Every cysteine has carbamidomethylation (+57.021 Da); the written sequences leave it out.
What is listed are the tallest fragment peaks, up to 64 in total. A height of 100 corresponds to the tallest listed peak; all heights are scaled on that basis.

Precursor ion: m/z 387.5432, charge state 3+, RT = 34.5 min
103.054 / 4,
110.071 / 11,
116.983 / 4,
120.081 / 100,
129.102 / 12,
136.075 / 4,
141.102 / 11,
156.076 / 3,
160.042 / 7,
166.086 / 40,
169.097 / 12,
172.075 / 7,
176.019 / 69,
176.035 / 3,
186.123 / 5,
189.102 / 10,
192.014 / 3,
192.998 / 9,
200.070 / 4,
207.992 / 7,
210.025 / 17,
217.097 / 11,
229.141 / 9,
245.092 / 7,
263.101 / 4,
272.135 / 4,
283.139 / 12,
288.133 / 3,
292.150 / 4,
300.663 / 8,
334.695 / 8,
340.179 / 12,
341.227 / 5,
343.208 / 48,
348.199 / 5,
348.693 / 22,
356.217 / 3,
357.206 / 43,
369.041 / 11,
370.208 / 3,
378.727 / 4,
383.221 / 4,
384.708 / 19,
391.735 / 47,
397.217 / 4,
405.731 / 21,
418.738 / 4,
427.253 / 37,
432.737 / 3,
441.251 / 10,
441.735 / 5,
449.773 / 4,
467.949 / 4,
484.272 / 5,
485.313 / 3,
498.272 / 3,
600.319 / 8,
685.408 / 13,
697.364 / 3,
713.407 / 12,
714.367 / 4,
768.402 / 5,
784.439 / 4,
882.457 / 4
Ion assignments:
166.086	y1
600.319	b5
300.663	b5++
713.407	b6
357.206	b6++
405.731	b7++
441.251	b8++
498.272	b9++
263.101	y2-NH3
292.150	b5-NH3++
348.199	b6-H2O++
348.693	b6-NH3++
397.217	b7-NH3++
432.737	b8-NH3++
685.408	a6
283.139	int(PAN)
120.081	imm(F)
Matches:
1. SRKNNIPANF: very high
Error: -1.7 ppm
Explained intensity: 39%
Bond coverage: 5 of 9
From protein: UAP56-interacting factor (FYTTD1, Q96QD9)
Organism: Homo sapiens
Observed mass: 1159.608 Da

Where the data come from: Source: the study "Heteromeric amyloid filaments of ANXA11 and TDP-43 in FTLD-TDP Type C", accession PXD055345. Source species: Homo sapiens. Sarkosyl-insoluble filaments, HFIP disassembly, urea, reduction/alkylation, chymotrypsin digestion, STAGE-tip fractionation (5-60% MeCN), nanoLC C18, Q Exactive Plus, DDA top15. Conditions of this sample: material: prefrontal cortex, sarkosyl-insoluble filament extract; clinical group: FTLD-TDP type C; extract: sarkosyl-insoluble, chymotrypsin digest; fraction: 3. Proteins were cut into peptides with chymotrypsin. Fragment spectra were generated by HCD and measured on Q Exactive Plus.